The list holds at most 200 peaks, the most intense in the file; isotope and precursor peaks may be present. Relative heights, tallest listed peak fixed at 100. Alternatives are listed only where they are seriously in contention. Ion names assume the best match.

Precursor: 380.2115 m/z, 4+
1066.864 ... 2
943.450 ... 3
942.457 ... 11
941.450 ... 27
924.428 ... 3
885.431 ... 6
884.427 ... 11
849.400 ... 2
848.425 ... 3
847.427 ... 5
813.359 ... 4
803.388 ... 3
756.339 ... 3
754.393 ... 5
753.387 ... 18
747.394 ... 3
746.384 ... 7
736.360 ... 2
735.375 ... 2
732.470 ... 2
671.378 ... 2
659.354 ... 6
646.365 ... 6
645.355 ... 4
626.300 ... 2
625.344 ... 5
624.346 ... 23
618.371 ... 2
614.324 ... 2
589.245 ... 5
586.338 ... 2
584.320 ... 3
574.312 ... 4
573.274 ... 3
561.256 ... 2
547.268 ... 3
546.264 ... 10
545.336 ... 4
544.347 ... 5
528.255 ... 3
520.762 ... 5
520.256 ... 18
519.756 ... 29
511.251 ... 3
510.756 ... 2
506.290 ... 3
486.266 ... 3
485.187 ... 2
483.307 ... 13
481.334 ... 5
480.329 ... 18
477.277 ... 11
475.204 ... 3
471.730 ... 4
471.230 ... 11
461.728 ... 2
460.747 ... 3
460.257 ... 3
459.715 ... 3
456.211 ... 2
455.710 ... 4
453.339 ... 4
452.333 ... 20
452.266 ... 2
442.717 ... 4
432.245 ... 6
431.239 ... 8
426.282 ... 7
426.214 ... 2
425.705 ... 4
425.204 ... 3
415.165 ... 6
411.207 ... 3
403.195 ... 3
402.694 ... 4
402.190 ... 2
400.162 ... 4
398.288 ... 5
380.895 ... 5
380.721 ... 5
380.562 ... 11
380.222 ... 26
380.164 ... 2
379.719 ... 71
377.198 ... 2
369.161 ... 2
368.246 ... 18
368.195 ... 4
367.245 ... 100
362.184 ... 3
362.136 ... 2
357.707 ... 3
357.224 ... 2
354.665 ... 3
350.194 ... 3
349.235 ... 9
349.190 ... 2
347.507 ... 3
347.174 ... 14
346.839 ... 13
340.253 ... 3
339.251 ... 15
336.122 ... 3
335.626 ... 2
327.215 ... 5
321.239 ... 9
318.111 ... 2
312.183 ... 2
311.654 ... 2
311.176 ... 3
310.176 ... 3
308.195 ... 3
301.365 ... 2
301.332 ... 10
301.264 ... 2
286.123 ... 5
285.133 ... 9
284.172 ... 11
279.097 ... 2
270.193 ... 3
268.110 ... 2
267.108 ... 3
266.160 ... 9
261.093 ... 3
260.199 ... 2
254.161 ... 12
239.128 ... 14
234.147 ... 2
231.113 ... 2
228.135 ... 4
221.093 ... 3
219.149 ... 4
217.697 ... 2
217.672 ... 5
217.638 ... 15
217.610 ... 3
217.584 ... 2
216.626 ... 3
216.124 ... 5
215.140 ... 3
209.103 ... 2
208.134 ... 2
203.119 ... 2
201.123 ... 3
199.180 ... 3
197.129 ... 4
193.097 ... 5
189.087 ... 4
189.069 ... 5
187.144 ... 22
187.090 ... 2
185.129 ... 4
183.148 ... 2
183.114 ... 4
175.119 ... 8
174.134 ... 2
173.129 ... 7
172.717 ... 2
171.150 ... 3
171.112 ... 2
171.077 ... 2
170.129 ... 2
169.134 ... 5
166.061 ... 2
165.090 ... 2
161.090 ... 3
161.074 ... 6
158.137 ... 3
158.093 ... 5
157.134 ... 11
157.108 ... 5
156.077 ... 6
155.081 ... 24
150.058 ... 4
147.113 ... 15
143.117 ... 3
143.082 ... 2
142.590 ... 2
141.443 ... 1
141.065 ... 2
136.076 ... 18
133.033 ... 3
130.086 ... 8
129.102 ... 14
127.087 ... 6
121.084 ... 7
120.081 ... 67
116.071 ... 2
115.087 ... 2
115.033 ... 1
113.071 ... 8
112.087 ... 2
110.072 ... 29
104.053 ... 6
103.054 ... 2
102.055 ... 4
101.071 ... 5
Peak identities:
ion	m/z
b3	367.25
immonium F	120.08
y9^2	519.76
y8	941.45
internal PG	155.08
y5	624.35
a4	452.33
b3 13C	368.25
b4	480.33
y6	753.39
y9^2 13C	520.26
a3	339.25
y1	147.11
y1-H2O	129.10
y9^3 13C	347.17
y9^3	346.84
b2	254.16
y8 13C	942.46
y8^2	471.23
y4	477.28
y7	884.43
b3-H2O	349.24
y1-NH3	130.09
b3-H2O^2	175.12
immonium F 13C	121.08
immonium M	104.05
internal PGME	415.17
internal GM-CO	161.07
y7 13C	885.43
internal PG-CO	127.09
internal GM	189.07
internal PGM	286.12
y5 13C	625.34
y6 13C	754.39
y9^2 13C2	520.76
b4 13C	481.33
y6-H2O^2	368.20
y7^2	442.72
immonium E	102.06
a4 13C	453.34
y8^2 13C	471.73
y8-NH3	924.43
a3 13C	340.25
y9^3 13C2	347.51
internal GME	318.11
y2	234.15
y6^2	377.20
y6-H2O	735.38
y6-NH3	736.36
immonium R-NH3	112.09
Possible sequences:
1) RPIIPGMEFSRSK - 0.99
Formula: C67H112N20O18S | Monoisotopic mass: 1516.8184 Da | Precursor error: -1.0 ppm | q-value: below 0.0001 | Observed mass: 1516.817 Da | Order taken from the database: R1-P2, S10-R11
Likely co-fragmented peptide: TLNAHEHFVTSLDFHK/5 at m/z 379.99, with b2 215.14, y2 284.17, y3 431.24, y4 546.26, y5 659.35, y6 746.38, y7 847.43

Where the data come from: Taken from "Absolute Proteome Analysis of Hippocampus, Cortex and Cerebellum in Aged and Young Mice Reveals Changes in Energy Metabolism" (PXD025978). The sample analysed here came from Mus musculus. The sample: strain: C57BL/10J; extract: SDS lysate, MED FASP LysC and trypsin digest. Proteins were digested with trypsin. Spectra were recorded on Q Exactive HF using HCD fragmentation.